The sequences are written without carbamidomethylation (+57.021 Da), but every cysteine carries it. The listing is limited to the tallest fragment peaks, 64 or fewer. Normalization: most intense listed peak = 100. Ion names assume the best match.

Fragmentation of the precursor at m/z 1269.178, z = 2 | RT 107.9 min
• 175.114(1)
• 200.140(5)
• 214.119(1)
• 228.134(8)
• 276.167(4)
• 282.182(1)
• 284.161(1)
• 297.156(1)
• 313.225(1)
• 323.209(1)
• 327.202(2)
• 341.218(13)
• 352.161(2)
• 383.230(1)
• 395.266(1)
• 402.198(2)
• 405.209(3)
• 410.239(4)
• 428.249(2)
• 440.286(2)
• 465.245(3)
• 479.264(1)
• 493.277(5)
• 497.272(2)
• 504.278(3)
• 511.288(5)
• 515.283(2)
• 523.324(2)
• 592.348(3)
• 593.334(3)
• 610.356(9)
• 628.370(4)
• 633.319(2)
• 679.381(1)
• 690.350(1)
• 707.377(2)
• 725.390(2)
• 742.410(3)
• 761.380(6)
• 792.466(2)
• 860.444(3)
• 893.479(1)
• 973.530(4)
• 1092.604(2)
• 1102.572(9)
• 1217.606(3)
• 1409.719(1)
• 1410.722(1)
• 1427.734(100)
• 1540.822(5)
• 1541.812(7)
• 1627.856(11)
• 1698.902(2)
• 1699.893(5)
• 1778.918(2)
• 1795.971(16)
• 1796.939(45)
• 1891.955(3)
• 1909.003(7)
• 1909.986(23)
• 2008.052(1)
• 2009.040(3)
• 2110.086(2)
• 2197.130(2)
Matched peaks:
ion	m/z
y2	276.17
y3	405.21
y4	504.28
y5	633.32
y6	761.38
y7	860.44
y8	973.53
y9	1102.57
y10	1217.61
y12	1427.73
y13	1540.82
y14	1627.86
y15	1698.90
y17	1909.99
y18	2009.04
y19	2110.09
y20	2197.13
b2	228.13
b3	341.22
b4	428.25
b6	628.37
b7	742.41
y12-18	1409.72
y12-17	1410.72
y16-17	1778.92
y17-18	1891.96
b3-18	323.21
b4-18	410.24
b5-18	511.29
b6-18	610.36
b7-17	725.39
b9-17	893.48
b11-18	1092.60
a2	200.14
a3	313.23
int(VN)	214.12
int(STVN)	402.20
y13 isotope	1541.81
Proposed sequence: NLLSTVNPASIPIDELVQEVETR (confidence 0.99)
Mods: none
Monoisotopic mass: 2536.3384 Da
Explained intensity: 70%
Bond coverage: 19 of 22
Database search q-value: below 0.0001
Protein: Clathrin heavy chain (SMACR_05963, A0A8S8ZQY1)
Organism: Sordaria macrospora
Order not fixed by the main ion series: N1-L2, P12-I13, T22-R23

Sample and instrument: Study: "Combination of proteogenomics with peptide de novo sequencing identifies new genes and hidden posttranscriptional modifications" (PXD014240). Material from Sordaria macrospora was analysed. Sample details: strain: R19027 (wild type); genotype: wild type; genome: PRJNA391581; material: mycelium; time: 7 days; medium: BMM liquid medium; method: trypsin digestion, pH 8. Proteins were digested with trypsin.